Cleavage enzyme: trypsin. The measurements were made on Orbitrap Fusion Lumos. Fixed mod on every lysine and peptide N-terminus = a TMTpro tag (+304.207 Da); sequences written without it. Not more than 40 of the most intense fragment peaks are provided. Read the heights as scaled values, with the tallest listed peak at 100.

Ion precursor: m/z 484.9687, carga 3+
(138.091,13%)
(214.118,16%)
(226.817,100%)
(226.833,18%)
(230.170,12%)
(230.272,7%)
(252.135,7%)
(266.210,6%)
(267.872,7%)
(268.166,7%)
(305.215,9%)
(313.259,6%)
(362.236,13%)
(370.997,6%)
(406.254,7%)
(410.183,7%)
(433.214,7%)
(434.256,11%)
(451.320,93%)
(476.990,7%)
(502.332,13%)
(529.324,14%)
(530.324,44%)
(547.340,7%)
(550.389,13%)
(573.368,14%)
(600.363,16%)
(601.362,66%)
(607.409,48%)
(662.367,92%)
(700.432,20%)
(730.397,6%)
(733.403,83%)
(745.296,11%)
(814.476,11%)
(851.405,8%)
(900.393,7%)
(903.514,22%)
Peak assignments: 305.215: tag ion, 434.256: b1, 451.320: y1, 547.340: b2, 550.389: y2, 607.409: y3, 662.367: b3, 733.403: b4, 903.514: b6
Top candidate: ELDALGVK, probability 99%
Modified residues: only the fixed ones | Formula: C53[13C]14H115N11[15N]4O19 | Theoretical neutral mass: 1451.8845 Da | Precursor error: -0.1 ppm | Bond coverage: 7 of 7 | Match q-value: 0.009